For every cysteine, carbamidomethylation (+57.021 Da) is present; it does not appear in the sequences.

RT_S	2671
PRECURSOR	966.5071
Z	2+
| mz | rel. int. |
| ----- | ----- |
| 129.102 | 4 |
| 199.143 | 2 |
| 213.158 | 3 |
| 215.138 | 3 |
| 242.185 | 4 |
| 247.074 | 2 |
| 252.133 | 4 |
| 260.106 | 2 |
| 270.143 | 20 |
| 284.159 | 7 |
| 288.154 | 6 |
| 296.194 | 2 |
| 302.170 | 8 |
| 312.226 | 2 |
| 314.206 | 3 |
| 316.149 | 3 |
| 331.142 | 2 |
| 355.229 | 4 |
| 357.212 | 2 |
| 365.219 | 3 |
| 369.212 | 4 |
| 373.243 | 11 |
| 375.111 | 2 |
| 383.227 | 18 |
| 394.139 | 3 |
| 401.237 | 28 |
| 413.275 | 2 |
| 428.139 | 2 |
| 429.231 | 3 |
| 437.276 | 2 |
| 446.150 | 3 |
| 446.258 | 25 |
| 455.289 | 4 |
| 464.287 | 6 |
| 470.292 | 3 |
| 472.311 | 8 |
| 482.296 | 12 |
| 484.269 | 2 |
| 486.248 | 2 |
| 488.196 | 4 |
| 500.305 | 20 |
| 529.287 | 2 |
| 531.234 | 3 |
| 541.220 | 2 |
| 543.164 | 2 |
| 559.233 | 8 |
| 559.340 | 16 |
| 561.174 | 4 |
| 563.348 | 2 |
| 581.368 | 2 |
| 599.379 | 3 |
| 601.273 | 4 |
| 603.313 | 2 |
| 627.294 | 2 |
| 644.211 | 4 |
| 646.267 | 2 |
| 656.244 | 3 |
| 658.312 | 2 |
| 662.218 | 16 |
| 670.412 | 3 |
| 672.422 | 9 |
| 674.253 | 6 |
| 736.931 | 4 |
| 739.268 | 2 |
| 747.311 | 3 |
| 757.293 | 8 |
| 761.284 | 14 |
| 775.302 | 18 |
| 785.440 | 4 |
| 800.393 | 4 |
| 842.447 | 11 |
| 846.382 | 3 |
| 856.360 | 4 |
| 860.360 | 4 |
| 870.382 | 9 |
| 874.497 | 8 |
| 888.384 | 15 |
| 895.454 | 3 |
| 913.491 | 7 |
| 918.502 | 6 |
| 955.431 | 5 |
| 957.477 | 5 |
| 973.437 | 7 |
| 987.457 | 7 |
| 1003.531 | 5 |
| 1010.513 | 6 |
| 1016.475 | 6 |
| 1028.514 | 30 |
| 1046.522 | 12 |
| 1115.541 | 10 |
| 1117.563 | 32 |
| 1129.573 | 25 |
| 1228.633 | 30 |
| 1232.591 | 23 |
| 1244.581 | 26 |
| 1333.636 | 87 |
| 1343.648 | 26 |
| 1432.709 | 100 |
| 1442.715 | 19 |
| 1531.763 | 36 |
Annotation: 446.258 y4; 559.340 y5 +L; 672.422 y6 +I; 1046.522 y10; 1117.563 y11 +A; 1232.591 y12 +D; 1333.636 y13 +T; 1432.709 y14 +V; 1531.763 y15 +V; 288.154 b3 +VST; 401.237 b4 +L; 500.305 b5 +V; 599.379 b6 +V; 429.231 y4-NH3; 486.248 y9-H2O++; 1028.514 y10-H2O; 658.312 y13-H2O++; 270.143 b3-H2O; 383.227 b4-H2O; 482.296 b5-H2O; 581.368 b6-H2O; 373.243 a4; 472.311 a5; 199.143 int. VV; 213.158 int. LV; 215.138 int. TL; 242.185 int. LK; 284.159 int. STL-H2O; 296.194 int. TLV-H2O; 302.170 int. STL; 312.226 int. LVV; 314.206 int. TLV; 316.149 int. VTD; 357.212 int. KLD; 375.111 int. GDSD; 413.275 int. TLVV; 470.292 int. DILK
Rank 1: VSTLVVTDAGDSDILKLDA
P(correct): 99%
Modifications: none
Elemental formula: C83H142N20O32
Calculated monoisotopic mass: 1931.0099 Da
Precursor error: -5.3 ppm
Share of listed intensity explained: 57%
Bond coverage: 10 of 18
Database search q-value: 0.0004
Precursor neutral mass: 1931.000 Da
Order taken from the database: V1-T3, G10-D13, K16-A19

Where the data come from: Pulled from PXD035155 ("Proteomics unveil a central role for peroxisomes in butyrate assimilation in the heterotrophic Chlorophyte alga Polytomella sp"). Source organism: Polytomella sp. SAG 198.80. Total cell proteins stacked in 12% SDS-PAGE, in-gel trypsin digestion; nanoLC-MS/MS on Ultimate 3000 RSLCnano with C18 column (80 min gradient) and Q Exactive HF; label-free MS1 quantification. Experimental condition: strain: SAG 198.80; material: cells; medium: HAP medium with acetate (1 gC/L); time: exponential growth phase. Digestion was done with trypsin. Instrument used: Q Exactive HF.